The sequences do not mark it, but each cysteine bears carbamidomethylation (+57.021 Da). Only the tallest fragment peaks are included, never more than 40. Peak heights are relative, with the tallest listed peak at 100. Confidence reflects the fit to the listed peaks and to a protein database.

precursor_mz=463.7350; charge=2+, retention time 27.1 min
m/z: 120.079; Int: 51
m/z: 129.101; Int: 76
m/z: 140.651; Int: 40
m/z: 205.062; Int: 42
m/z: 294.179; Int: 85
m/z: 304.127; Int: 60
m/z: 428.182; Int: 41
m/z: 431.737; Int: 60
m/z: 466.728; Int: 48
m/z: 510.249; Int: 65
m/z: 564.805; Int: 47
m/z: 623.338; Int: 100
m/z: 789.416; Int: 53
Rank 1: M(+15.99)GVISEFK
ID confidence: leaning, 70%
Next best: M(+15.99)GVLSEFK - doubtful, 25%
The sequence fits with Ile and with Leu.
Peak identities (first sequence): 120.079 imm. F, 129.101 y1-H2O, 205.062 b2, 294.179 y2, 304.127 b3, 510.249 y4, 623.338 y5

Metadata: The protease here was trypsin. Acquisition details: instrument Orbitrap Exploris 480, fragmentation HCD.